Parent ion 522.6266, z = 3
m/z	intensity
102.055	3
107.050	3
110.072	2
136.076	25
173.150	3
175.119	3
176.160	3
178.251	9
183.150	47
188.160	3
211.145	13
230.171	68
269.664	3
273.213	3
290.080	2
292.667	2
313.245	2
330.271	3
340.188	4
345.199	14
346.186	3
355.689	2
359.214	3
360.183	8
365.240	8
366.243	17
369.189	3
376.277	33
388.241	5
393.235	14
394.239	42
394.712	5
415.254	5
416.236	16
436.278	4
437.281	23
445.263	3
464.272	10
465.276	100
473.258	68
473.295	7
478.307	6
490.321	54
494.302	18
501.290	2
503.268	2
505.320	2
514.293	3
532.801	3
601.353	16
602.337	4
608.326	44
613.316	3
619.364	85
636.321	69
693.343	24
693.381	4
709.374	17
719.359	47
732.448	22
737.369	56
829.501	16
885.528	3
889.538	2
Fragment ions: [(376.28, "y1"), (490.32, "y2"), (619.36, "y3"), (732.45, "y4"), (829.50, "y5"), (415.25, "y5^2"), (345.20, "b1"), (416.24, "b2"), (473.26, "b3"), (636.32, "b4"), (737.37, "b5"), (473.30, "y2-17"), (601.35, "y3-18"), (602.34, "y3-17"), (719.36, "b5-18"), (388.24, "a2"), (445.26, "a3"), (608.33, "a4"), (709.37, "a5"), (183.15, "int PI-28"), (211.15, "int PI"), (340.19, "int PIE"), (102.06, "Imm-E"), (136.08, "Imm-Y"), (230.17, "tag ion")]
ID: (+229.16)-DAGYTPIENK(+229.16)
P(correct): 0.99
Formula: C64[13C]8H114N14[15N]2O22; Monoisotopic mass: 1564.8503 Da; Mass error: +4.9 ppm; Matched intensity: 68%; Backbone bonds with an ion: 9 of 9; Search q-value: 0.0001; Protein match: Copper-exporting P-type ATPase (Dhaf_3727, B8FRI3); Position in protein: 313-322; Observed mass: 1564.858 Da

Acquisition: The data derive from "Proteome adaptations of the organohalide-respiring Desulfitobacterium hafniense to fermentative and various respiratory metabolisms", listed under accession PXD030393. The sample was prepared from Desulfitobacterium hafniense DCB-2. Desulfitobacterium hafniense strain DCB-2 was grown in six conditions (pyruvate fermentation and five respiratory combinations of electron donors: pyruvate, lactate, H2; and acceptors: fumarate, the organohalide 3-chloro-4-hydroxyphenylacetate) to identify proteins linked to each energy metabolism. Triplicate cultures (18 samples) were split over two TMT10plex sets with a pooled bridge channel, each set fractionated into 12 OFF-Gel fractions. Experimental condition: strain: DCB-2; material: cells; extract: OFF-Gel peptide fraction; fraction: 01. Protein cleavage by trypsin. Fragmentation was carried out by HCD, with Orbitrap Fusion Lumos as the instrument.